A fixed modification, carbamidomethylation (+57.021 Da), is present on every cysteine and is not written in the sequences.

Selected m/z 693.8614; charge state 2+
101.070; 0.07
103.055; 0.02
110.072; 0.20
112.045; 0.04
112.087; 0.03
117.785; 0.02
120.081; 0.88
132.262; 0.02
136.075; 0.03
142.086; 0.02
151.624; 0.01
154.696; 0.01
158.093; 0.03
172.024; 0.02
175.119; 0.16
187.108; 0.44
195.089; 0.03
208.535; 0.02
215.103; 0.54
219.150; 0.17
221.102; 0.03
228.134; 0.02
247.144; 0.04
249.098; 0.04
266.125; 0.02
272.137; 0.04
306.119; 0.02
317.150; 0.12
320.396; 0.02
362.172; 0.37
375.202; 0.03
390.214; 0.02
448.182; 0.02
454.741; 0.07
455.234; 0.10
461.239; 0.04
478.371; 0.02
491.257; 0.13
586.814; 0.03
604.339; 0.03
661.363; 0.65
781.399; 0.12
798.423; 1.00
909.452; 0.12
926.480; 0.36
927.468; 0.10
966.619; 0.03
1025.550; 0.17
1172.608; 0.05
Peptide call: DVFVQHGLTTNR
Posterior probability: 99%
Could also be: none close
Modifications: none
Elemental formula: C60H95N19O19
Theoretical neutral mass: 1385.7052 Da
Matched intensity: 91%
Cleavages seen: 9 of 11
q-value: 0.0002
From protein: Serine/threonine protein kinase (HMPREF9195_01334, A0AA87NMB4)
Neutral mass: 1385.708 Da
Ions assigned: imm Q at 101.070; imm H at 110.072; imm R-17 at 112.087; imm F at 120.081; y1-17 at 158.093; y1 at 175.119; a2 at 187.108; int HG at 195.089; b2 at 215.103; int VF-28 at 219.150; int VQ at 228.134; int VF at 247.144; int QH at 266.125; y2-17 at 272.137; b3 at 362.172; int FVQ at 375.202; y3 at 390.214; y8-18(2+) at 454.741; y8-17(2+) at 455.234; b4 at 461.239; y4 at 491.257; y10(2+) at 586.814; y5 at 604.339; y6 at 661.363; y7-17 at 781.399; y7 at 798.423; y8-17 at 909.452; y8 at 926.480; y9 at 1025.550; y10 at 1172.608

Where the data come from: The digest was prepared with trypsin. Measured on Q Exactive.